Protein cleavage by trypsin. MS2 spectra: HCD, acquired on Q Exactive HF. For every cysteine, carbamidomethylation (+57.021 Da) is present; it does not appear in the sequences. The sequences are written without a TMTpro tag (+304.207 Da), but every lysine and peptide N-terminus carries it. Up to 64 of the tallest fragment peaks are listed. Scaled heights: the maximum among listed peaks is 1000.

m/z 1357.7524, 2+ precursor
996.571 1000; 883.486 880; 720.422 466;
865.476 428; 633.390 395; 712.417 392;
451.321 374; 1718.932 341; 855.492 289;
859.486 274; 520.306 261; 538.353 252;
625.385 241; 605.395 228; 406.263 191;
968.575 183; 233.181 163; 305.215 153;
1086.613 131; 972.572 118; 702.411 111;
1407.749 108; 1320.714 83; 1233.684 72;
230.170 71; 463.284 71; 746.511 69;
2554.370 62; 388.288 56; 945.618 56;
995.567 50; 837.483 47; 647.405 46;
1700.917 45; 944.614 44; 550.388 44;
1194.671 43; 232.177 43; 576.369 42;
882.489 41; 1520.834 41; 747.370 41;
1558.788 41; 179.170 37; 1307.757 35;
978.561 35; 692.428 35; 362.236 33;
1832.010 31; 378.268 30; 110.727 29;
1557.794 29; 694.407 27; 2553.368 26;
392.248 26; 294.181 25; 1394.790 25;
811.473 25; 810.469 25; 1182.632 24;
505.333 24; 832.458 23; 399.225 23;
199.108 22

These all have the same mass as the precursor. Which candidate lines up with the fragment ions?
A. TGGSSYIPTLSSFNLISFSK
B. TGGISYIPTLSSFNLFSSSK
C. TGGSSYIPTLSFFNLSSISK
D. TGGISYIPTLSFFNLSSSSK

Answer: B
Counting the matched b and y ions gives 5 for A, 23 for B, 5 for C and 19 for D.

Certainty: secure
Fragment matches: 199.108 [int PT], 305.215 [cleaved tag], 378.268 [a1], 399.225 [int PTLS], 406.263 [b1], 451.321 [y1], 463.284 [b2], 520.306 [b3], 538.353 [y2], 605.395 [a4], 625.385 [y3], 633.390 [b4], 692.428 [a5], 694.407 [y4-H2O], 702.411 [b5-H2O], 712.417 [y4], 720.422 [b5], 855.492 [a6], 859.486 [y5], 865.476 [b6-H2O], 883.486 [b6], 968.575 [a7], 972.572 [y6], 978.561 [b7-H2O], 996.571 [b7], 1086.613 [y7], 1194.671 [b9], 1233.684 [y8], 1307.757 [b10], 1320.714 [y9], 1394.790 [b11], 1407.749 [y10], 1520.834 [y11], 1700.917 [y13-H2O], 1718.932 [y13], 1832.010 [y14]